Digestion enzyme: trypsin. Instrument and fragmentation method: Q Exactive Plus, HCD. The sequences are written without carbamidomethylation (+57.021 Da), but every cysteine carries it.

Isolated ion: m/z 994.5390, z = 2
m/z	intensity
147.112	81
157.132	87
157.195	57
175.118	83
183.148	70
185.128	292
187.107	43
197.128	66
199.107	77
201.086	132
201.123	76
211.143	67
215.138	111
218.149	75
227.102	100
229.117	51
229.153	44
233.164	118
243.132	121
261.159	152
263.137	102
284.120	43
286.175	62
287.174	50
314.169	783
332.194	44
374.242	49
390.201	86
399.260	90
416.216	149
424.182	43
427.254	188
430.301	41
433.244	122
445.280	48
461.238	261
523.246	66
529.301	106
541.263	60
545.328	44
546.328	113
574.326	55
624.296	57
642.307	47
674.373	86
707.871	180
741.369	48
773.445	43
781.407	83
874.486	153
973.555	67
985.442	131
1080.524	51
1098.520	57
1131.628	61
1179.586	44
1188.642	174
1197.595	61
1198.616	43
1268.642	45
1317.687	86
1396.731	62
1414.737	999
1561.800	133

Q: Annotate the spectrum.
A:
  147.112 y1 +K
  218.149 y2 +A
  430.301 y4 +LV
  545.328 y5 +D
  674.373 y6 +E
  773.445 y7 +V
  874.486 y8 +T
  973.555 y9 +V
  1131.628 y11 +GT
  1188.642 y12 +G
  1317.687 y13 +E
  1414.737 y14 +P
  707.871 y14^2+
  1561.800 y15 +F
  781.407 y15^2+
  185.128 b2 +IA
  314.169 b3 +E
  427.254 b4 +L
  574.326 b5 +F
  201.123 y2-NH3
  1396.731 y14-H2O
  157.132 a2
  286.175 a3
  399.260 a4
  546.328 a5
  199.107 int(PE-CO)
  201.086 int(AE)
  215.138 int(EL-CO)
  227.102 int(PE)
  229.117 int(VE)
  233.164 int(LF-CO)
  243.132 int(EL)
  261.159 int(LF)
  390.201 int(ELF)
  461.238 int(AELF)
  541.263 int(PEGGTV)

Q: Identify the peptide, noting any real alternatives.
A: IAELFPEGGTVTVEDLVAK
Match confidence: fairly confident, 90%
Lower-ranked matches: none

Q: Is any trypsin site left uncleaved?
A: No missed sites.

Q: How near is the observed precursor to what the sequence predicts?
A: By calculation the m/z is 994.5330, which means an error of +6.1 ppm.

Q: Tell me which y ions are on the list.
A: y1, y2, y4, y5, y6, y7, y8, y9, y11, y12, y13, y14 and y15.